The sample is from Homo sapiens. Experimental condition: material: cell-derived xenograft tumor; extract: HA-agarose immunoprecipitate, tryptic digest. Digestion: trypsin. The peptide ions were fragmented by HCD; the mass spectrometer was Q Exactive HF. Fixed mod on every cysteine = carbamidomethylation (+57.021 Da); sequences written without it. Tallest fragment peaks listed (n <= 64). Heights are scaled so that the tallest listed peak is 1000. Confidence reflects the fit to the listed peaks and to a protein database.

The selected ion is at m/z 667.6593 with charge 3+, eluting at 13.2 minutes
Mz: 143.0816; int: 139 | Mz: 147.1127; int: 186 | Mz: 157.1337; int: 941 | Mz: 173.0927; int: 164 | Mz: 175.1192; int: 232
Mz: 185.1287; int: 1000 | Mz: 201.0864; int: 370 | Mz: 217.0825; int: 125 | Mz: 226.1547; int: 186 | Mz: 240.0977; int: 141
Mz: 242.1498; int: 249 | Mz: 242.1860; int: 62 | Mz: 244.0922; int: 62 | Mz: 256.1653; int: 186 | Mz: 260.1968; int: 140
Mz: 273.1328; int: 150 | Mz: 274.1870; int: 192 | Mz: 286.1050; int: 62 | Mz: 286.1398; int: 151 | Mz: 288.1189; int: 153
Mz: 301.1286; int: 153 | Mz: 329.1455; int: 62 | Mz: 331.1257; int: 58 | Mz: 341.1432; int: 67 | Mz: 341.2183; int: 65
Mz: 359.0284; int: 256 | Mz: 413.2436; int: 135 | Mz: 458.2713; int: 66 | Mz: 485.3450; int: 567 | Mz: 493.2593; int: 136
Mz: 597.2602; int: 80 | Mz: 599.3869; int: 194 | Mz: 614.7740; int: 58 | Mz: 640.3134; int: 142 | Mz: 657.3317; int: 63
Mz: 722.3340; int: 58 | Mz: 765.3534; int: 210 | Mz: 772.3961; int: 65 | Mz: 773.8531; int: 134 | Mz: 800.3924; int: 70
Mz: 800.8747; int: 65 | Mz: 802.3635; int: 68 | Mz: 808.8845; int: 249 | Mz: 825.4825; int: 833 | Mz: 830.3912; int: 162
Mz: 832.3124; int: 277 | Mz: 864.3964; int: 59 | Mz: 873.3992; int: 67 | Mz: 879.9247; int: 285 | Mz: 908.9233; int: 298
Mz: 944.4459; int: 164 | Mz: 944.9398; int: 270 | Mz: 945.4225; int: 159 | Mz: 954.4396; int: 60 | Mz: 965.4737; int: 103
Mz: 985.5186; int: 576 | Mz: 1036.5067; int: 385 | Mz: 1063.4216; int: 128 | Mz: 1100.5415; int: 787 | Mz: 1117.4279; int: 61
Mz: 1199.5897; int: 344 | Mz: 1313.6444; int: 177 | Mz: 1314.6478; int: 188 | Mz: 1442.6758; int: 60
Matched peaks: 143.08: AA internal; 147.11: y1; 157.13: a2; 173.09: AE-CO internal; 185.13: b2; 201.09: AE internal; 217.08: ES internal; 226.15: PK internal; 242.19: y2-H2O; 244.09: EN internal; 256.17: b3; 260.20: y2; 288.12: AES internal; 329.15: NVD internal; 331.13: SEN internal; 341.14: PEN internal; 413.24: y7^2; 485.35: y4; 493.26: y8^2; 599.39: y5; 657.33: y11^2; 802.36: b8; 808.88: y14^2; 825.48: y7; 864.40: y15-H2O^2; 873.40: y15^2; 908.92: y16^2; 944.45: y17^2; 944.94: y17^2 M+1; 985.52: y8; 1100.54: y9; 1199.59: y10; 1313.64: y11; 1314.65: y11 M+1; 1442.68: y12
Candidate sequences: {"IAAESSENVDCPENPKIK": 0.99}
Mods: only the fixed ones; Chemical formula: C83H137N23O32S; Error: +2.0 ppm; Share of listed intensity explained: 68%; Backbone bonds with an ion: 14 of 17; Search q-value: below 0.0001; Protein: Leucine-rich repeat flightless-interacting protein 1 (LRRFIP1, Q32MZ4); Residues: 634-651; Order not shown by the fragments: P12-E13, P15-K16